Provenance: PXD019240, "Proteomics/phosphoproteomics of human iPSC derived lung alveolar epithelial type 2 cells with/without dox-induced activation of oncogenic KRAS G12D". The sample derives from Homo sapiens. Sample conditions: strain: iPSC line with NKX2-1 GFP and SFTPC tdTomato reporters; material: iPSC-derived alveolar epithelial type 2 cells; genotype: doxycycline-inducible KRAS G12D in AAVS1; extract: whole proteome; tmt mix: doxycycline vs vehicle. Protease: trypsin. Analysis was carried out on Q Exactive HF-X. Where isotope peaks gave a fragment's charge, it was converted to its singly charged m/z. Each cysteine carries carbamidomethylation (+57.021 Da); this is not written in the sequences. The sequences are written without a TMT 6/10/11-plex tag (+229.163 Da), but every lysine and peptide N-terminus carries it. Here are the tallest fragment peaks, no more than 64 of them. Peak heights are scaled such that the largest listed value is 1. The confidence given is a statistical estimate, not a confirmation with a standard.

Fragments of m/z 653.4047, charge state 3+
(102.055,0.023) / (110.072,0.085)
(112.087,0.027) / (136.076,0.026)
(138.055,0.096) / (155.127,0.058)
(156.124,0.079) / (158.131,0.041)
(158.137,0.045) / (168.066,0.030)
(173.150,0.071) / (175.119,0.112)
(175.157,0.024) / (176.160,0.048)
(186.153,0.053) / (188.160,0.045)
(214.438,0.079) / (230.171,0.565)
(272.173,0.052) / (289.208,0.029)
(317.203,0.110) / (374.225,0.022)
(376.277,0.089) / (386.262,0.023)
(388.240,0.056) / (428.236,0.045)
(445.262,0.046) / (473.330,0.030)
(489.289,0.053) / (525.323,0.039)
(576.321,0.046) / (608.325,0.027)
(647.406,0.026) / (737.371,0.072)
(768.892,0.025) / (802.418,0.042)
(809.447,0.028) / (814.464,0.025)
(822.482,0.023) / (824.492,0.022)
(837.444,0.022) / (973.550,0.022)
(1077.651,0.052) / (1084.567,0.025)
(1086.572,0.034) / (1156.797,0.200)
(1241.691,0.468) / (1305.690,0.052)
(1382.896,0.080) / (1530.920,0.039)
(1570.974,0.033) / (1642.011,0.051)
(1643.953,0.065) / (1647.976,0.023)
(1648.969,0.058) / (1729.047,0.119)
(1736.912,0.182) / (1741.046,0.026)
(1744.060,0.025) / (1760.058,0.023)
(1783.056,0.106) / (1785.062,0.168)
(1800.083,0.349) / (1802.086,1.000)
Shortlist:
#1 SATSPEGKKLPR [99%]
Modifications: only the fixed ones | Theoretical neutral mass: 1957.1929 Da | Explained intensity: 27% | Bond coverage: 7 of 11 | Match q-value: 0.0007 | Taxon: Homo sapiens | Measured neutral mass: 1957.192 Da | Stretches of unproven order: P5-E6, G7-L10
Ions assigned:
102.055  imm. E
112.087  imm. R-17
175.119  y1
230.171  whole tag
272.173  y2
289.208  a1
317.203  b1
388.240  b2
489.289  b3
576.321  b4
647.406  p-18(3+)
802.418  b6
1156.797  y6
1382.896  y8
1570.974  y10
1642.011  y11